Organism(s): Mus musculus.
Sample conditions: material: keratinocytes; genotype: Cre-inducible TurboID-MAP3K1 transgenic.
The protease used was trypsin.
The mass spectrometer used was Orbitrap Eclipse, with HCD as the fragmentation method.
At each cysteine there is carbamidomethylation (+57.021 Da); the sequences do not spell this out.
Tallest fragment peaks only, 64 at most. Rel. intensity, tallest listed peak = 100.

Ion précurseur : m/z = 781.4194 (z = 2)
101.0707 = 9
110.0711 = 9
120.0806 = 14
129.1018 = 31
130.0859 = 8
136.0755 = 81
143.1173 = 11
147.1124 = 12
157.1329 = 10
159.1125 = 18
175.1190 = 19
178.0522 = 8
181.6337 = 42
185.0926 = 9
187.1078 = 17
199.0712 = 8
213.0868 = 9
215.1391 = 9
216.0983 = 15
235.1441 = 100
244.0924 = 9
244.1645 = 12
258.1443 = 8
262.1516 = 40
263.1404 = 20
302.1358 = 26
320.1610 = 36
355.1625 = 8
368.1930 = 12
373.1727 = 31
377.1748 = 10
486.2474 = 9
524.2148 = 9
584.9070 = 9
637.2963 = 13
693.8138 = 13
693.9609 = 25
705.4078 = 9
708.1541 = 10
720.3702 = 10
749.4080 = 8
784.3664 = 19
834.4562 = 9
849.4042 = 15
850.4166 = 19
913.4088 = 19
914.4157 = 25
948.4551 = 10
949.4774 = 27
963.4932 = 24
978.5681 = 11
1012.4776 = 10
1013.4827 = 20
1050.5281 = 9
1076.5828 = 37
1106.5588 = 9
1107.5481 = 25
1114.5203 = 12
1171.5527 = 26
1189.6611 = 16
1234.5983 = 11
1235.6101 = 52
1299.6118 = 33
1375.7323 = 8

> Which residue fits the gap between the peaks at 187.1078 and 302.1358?
They sit 115.0280 apart, and that matches aspartate (D) (residue mass 115.0269).

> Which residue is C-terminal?
K, lysine.

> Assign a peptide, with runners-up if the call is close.
SVDAILEESTEKLK
Match confidence: 0.99

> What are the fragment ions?
| m/z | ion |
|---|---|
| 129.1018 | y1-H2O |
| 130.0859 | y1-NH3 |
| 147.1124 | y1 |
| 159.1125 | a2 |
| 187.1078 | b2 |
| 302.1358 | b3 |
| 355.1625 | b4-H2O |
| 373.1727 | b4 |
| 486.2474 | b5 |
| 705.4078 | y6 |
| 834.4562 | y7 |
| 963.4932 | y8 |
| 1076.5828 | y9 |
| 1189.6611 | y10 |
| 1375.7323 | y12 |
Probably co-isolated: YVGAGTVEFIM[+15.9949]DSR, charge 2, m/z 780.87; its peaks: y1 175.1190, y2 262.1516, b2 263.1404, b3 320.1610, y3 377.1748, y4 524.2148, y5 637.2963, y6 784.3664, y7 913.4088, y8 1012.4776